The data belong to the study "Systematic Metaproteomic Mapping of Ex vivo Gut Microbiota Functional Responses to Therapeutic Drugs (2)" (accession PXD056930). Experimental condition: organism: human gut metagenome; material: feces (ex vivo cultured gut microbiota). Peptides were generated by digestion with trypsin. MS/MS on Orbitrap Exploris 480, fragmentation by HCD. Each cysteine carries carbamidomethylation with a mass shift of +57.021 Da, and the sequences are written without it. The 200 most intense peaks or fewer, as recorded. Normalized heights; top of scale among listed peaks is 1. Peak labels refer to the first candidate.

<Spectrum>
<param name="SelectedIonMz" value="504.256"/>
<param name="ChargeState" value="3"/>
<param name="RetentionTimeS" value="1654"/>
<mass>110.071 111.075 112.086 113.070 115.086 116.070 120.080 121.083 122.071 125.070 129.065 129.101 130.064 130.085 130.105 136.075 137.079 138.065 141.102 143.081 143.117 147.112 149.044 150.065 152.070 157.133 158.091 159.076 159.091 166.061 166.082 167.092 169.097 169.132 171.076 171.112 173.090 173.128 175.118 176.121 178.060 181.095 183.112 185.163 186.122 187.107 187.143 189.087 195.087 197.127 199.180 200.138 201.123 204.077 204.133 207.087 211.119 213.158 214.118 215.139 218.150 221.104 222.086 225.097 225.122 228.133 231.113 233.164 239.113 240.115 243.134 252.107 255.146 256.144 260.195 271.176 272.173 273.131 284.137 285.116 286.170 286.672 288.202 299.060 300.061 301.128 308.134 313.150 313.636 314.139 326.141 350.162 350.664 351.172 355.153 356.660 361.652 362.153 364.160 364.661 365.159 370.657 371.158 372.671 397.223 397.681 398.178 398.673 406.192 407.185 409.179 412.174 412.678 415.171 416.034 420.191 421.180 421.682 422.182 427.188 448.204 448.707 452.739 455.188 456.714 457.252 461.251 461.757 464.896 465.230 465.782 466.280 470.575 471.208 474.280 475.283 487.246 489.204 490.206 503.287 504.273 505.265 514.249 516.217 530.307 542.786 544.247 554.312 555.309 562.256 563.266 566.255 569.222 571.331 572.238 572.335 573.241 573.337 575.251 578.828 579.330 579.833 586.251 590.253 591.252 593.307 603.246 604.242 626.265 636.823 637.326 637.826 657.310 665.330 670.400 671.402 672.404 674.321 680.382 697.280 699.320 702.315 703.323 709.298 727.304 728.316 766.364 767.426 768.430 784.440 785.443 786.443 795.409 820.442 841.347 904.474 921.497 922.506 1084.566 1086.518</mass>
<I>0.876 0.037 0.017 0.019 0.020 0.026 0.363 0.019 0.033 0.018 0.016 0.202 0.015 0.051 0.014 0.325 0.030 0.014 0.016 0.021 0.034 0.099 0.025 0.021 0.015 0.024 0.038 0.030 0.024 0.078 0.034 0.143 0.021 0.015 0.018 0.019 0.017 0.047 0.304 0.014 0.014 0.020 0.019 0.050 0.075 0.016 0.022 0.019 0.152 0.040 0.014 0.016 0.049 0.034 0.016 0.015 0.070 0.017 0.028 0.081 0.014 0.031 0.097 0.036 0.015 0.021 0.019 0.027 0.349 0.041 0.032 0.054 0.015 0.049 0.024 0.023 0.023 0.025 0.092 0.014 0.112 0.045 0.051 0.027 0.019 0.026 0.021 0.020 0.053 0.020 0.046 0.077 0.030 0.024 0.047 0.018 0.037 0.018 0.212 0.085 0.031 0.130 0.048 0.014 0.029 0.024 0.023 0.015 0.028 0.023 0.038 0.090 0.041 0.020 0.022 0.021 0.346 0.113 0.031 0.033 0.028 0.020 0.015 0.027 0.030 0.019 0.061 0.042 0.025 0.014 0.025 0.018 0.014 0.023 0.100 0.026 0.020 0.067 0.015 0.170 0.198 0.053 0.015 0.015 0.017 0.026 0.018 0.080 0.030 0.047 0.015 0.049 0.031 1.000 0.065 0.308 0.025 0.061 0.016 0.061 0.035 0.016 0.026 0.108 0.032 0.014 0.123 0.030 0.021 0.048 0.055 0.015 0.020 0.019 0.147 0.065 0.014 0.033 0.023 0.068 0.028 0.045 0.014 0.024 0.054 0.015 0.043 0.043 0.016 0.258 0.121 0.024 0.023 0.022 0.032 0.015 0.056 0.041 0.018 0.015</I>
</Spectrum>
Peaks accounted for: 110.071: imm H; 111.075: imm H M+1; 112.086: imm R-17; 136.075: imm Y; 137.079: imm Y M+1; 158.091: y(1)-17; 159.091: imm W; 169.132: int(VP-28); 171.076: int(ST-18); 175.118: y(1); 176.121: y(1) M+1; 186.122: int(NV-28); 189.087: int(ST); 197.127: int(VP); 207.087: int(HS-18); 211.119: a(2); 214.118: int(NV); 221.104: b(2)-18; 225.097: int(HS); 239.113: b(2); 240.115: b(2) M+1; 252.107: int(HN); 256.144: int(PW-28); 271.176: y(2)-17; 273.131: int(YH-28); 284.137: int(PW); 286.170: y(4)^2+; 286.672: y(4)^2+ M+1; 288.202: y(2); 301.128: int(YH); 308.134: b(3)-18; 326.141: b(3); 351.172: int(HNV); 355.153: b(6)-18^2+; 364.160: b(6)^2+; 364.661: b(6)^2+ M+1; 365.159: b(6)^2+ M+2; 397.223: int(PWL); 409.179: b(4)-18; 412.174: b(7)-18^2+; 412.678: b(7)-18^2+ M+1; 415.171: int(YHN); 421.180: b(7)^2+; 421.682: b(7)^2+ M+1; 422.182: b(7)^2+ M+2; 427.188: b(4); 452.739: y(7)-17^2+; 457.252: y(3)-17; 461.251: y(7)^2+; 461.757: y(7)^2+ M+1; 474.280: y(3); 475.283: y(3) M+1; 489.204: int(HSTY); 490.206: int(HSTY) M+1; 516.217: int(TYHN); 542.786: y(8)^2+; 554.312: y(4)-17; 562.256: a(5); 571.331: y(4); 572.238: b(5)-18; 572.335: y(4) M+1; 573.241: b(5)-18 M+1; 573.337: y(4) M+2; 590.253: b(5); 591.252: b(5) M+1; 593.307: y(9)^2+; 636.823: y(10)^2+; 637.326: y(10)^2+ M+1; 637.826: y(10)^2+ M+2; 670.400: y(5); 671.402: y(5) M+1; 672.404: y(5) M+2; 699.320: a(6); 709.298: b(6)-18; 727.304: b(6); 767.426: y(6)-17; 768.430: y(6)-17 M+1; 784.440: y(6); 785.443: y(6) M+1; 786.443: y(6) M+2; 841.347: b(7); 904.474: y(7)-17; 921.497: y(7); 922.506: y(7) M+1; 1084.566: y(8)
Suggested sequence: THSTYHNVPWLR
P(correct): 0.99
Other contenders: none in contention
PTMs: none
Theoretical neutral mass: 1509.7477 Da
Matched intensity: 62%
Bonds covered: 10 of 11
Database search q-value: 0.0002
Precursor neutral mass: 1509.746 Da